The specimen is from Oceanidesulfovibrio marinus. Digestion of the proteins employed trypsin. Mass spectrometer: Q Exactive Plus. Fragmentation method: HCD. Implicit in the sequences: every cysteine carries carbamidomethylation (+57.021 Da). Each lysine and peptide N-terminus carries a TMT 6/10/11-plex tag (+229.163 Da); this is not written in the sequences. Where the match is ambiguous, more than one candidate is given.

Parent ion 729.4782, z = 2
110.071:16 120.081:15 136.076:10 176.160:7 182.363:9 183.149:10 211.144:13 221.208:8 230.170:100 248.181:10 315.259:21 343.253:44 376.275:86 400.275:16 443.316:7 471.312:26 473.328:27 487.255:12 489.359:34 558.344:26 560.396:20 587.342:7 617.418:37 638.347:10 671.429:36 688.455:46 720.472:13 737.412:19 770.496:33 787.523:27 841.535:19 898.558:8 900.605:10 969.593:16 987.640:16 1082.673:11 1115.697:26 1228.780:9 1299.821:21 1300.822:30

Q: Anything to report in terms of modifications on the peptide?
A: No, none to report.

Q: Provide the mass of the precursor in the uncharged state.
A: Multiplying (m/z − 1.00728) by 2 gives a neutral mass of 1456.942 Da.

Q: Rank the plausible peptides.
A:
* LGASLVAGALK (firm, 99%)

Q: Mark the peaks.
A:
ion	m/z
intact tag	230.170
a1	315.259
b1	343.253
y1	376.275
b2	400.275
a3	443.316
b3	471.312
y2	489.359
b4	558.344
y3	560.396
y4	617.418
b5	671.429
y5	688.455
p-18^2	720.472
b6	770.496
y6	787.523
b7	841.535
b8	898.558
y7	900.605
b9	969.593
y8	987.640
b10	1082.673
y10	1115.697

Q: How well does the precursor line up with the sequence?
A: Since the calculated m/z is 729.4764, the error works out to +2.4 ppm.

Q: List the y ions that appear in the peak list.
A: y1, y2, y3, y4, y5, y6, y7, y8 and y10.